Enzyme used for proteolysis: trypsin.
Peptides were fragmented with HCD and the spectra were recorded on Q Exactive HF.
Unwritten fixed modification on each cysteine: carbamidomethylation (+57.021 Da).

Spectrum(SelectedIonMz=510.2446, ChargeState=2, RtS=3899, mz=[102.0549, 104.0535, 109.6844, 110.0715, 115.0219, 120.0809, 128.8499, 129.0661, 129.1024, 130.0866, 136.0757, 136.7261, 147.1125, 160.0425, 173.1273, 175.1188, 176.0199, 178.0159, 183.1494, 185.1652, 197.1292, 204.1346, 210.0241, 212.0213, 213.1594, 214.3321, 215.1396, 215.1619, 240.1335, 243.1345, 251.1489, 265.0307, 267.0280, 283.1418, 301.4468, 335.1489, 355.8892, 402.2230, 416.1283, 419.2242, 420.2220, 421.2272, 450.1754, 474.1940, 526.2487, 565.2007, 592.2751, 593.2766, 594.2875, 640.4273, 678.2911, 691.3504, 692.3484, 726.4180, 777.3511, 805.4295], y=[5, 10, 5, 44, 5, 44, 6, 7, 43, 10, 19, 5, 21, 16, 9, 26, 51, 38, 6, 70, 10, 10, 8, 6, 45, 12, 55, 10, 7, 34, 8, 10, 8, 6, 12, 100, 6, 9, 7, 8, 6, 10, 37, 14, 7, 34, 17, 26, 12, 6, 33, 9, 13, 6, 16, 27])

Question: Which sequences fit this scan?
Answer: ELVLDN[Deamidated]CR, 0.99

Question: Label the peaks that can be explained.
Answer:
| m/z | ion |
|---|---|
| 175.1188 | y1 +R |
| 335.1489 | y2 +C |
| 450.1754 | y3 +N[Deamidated] |
| 565.2007 | y4 +D |
| 678.2911 | y5 +L |
| 777.3511 | y6 +V |
| 243.1345 | b2 +EL |
| 102.0549 | a1 |
| 215.1396 | a2 |